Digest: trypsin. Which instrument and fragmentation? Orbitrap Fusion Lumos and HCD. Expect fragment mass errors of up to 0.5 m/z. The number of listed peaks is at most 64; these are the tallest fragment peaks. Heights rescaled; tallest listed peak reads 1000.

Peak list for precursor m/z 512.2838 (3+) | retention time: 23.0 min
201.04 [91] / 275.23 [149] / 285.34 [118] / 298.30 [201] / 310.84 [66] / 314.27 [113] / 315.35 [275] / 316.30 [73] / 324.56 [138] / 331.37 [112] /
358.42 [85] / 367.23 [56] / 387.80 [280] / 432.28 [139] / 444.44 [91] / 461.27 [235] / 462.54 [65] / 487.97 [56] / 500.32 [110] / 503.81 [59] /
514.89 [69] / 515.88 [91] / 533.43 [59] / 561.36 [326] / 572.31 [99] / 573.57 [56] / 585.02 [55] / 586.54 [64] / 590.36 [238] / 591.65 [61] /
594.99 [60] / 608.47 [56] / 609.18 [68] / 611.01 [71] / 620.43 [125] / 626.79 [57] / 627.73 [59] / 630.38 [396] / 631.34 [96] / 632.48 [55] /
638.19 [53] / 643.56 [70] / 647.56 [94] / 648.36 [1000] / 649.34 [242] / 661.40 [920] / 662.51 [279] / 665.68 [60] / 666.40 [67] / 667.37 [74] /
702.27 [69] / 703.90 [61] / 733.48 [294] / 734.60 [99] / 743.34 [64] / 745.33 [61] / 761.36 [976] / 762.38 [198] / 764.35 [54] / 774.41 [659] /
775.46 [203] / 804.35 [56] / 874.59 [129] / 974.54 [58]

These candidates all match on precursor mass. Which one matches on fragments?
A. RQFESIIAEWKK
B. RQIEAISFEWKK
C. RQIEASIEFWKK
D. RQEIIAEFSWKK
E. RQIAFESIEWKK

(A)
The number of matched b and y ions is 18 for A, 5 for B, 5 for C, 5 for D and 8 for E.

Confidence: 0.99
What each peak is:
| m/z | ion |
|---|---|
| 275.23 | y2 +KK |
| 461.27 | y3 +W |
| 590.36 | y4 +E |
| 661.40 | y5 +A |
| 331.37 | y5++ |
| 774.41 | y6 +I |
| 387.80 | y6++ |
| 444.44 | y7++ +I |
| 974.54 | y8 +S |
| 487.97 | y8++ |
| 285.34 | b2 +RQ |
| 432.28 | b3 +F |
| 561.36 | b4 +E |
| 648.36 | b5 +S |
| 324.56 | b5++ |
| 761.36 | b6 +I |
| 874.59 | b7 +I |
| 572.31 | y4-H2O |
| 620.43 | a5 |
| 630.38 | b5-H2O or b10++ |
| 649.34 | b5 isotope |
| 662.51 | y5 isotope |
| 762.38 | b6 isotope |
| 775.46 | y6 isotope |